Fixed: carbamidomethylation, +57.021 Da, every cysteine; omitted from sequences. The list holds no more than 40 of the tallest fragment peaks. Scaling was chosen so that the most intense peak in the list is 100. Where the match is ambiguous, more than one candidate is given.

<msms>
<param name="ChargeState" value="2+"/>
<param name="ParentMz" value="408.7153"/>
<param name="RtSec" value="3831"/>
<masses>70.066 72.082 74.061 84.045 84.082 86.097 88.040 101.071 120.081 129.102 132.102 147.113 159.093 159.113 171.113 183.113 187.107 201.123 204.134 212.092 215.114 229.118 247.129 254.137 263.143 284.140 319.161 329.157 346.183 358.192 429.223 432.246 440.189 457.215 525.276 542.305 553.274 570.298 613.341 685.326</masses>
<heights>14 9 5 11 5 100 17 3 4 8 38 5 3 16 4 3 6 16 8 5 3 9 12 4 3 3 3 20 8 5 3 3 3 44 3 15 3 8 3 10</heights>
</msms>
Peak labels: immonium Q-NH3 (84.045) | immonium L/I (86.097) | immonium D (88.040) | immonium Q (101.071) | y1 (132.102) | y2-H2O (229.118) | y2 (247.129) | b3 (329.157) | a4 (429.223) | b4-NH3 (440.189) | b4 (457.215) | a5 (542.305) | b5-NH3 (553.274) | b5 (570.298) | b6 (685.326)
Candidate sequences:
1. RGDQLDL | almost certain
Elemental formula: C33H57N11O13 | Calculated monoisotopic mass: 815.4137 Da | Precursor mass error: +2.8 ppm | Bonds covered: 4 of 6 | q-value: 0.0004 | Species: Glycine max | Measured neutral mass: 815.416 Da | Stretches of unproven order: R1-D3

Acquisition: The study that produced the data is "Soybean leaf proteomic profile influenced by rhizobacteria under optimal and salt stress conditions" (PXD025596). This one is from Glycine max. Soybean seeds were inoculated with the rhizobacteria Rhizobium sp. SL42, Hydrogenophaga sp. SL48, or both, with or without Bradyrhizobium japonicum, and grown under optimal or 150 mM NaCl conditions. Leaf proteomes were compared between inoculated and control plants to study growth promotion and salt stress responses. Leaf protein extracted with a plant total protein kit after methanol/acetone washes, tryptic digestion, shotgun LC-MS/MS on Orbitrap, Mascot search against soybean RefSeq. Sample details: material: leaf; setting: growth chamber, vermiculite; time: 28 days after planting. The peptides result from digestion with trypsin. Acquired on Q Exactive HF.